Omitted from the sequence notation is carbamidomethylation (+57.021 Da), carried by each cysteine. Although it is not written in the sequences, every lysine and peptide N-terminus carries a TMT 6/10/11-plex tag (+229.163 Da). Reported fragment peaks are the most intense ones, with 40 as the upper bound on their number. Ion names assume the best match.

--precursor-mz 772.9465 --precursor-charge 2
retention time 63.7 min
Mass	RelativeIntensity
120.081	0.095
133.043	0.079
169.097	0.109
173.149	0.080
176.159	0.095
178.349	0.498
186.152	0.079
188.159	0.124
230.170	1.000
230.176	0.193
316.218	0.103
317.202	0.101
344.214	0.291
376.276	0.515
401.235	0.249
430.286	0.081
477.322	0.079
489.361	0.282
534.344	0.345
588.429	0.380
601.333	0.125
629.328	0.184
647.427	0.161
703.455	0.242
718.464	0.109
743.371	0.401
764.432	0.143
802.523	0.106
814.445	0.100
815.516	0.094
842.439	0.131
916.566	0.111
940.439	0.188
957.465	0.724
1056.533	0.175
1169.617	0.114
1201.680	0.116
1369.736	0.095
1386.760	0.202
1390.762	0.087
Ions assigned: y1+ (376.28), y2+ (489.36), y3+ (588.43), y4+ (703.46), y5+ (802.52), y6+ (916.57), y9+ (1201.68), b1+ (344.21), b2+ (401.24), b4+ (629.33), b5+ (743.37), b6+ (842.44), b7+ (957.47), b8+ (1056.53), b9+ (1169.62), b7-NH3+ (940.44), a1+ (316.22), a4+ (601.33), a6+ (814.45), precursor-NH3++ (764.43), tag ion (230.17)
Possible sequences:
1. NGPMNVDVLK: 99%
Modifications: only the fixed ones
Elemental formula: C62[13C]8H119N15[15N]2O19S
Bonds covered: 8 of 9
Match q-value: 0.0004
Source protein: Golgin subfamily A member 4 (GOLGA4, Q13439)
Location: 237-246
Neutral mass: 1543.878 Da
Stretches of unproven order: P3-M4

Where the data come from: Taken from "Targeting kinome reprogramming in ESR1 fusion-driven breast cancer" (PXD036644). Species listed for the study: Homo sapiens and Mus musculus. Recorded for this sample: material: patient-derived xenograft tumor; clinical group: ER-positive breast cancer; fraction: 04. Proteins were cut into peptides with trypsin. Note that the data were acquired on LTQ Orbitrap with HCD fragmentation.